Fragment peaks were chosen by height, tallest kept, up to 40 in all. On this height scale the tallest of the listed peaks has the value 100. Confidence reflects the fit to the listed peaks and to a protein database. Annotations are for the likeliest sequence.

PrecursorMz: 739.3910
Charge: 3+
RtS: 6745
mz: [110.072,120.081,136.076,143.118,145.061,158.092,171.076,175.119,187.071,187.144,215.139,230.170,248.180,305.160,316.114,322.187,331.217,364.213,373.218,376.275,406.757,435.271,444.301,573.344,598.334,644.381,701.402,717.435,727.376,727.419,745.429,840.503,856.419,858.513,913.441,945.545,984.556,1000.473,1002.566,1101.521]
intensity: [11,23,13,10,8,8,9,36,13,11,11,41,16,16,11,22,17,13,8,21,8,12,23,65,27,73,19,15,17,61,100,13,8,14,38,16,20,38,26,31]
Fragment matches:
175.119 y(1) +R
322.187 y(2) +F
435.271 y(3) +I
598.334 y(4) +Y
727.376 y(5) +E
856.419 y(6) +E
913.441 y(7) +G
1000.473 y(8) +S
1101.521 y(9) +T
331.217 b(1) +(+229.16)-T
444.301 b(2) +L
573.344 b(3) +E
644.381 b(4) +A
745.429 b(5) +T
858.513 b(6) +I
945.545 b(7) +S
1002.566 b(8) +G
158.092 y(1)-NH3
305.160 y(2)-NH3
727.419 b(5)-H2O
840.503 b(6)-H2O
984.556 b(8)-H2O
717.435 a(5)
145.061 int. SG
187.071 int. GE
187.144 int. TI-CO
215.139 int. TI
316.114 int. GEE
120.081 imm. F
136.076 imm. Y
230.170 tag ion
Proposed peptides:
- (+229.16)-TLEATISGLTSGEEYIFR: 0.99
Modifications: a TMT 6/10/11-plex tag on the N-terminus
Monoisotopic mass: 2215.1575 Da
Share of listed intensity explained: 88%
Cleavages seen: 17 of 17
From protein: Titin (TTN, A0A5F5PKC5)
Residues: 26240-26257
Residues whose order the peaks leave open: none

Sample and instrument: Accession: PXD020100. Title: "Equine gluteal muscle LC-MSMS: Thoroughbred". The biological source of the sample is Equus caballus. Conditions of this sample: strain: Thoroughbred; material: gluteus medius muscle; mixed groups: 5 RER-susceptible and 5 control horses in one TMT11 multiplex. Enzyme used for proteolysis: trypsin. Data were collected on Q Exactive HF.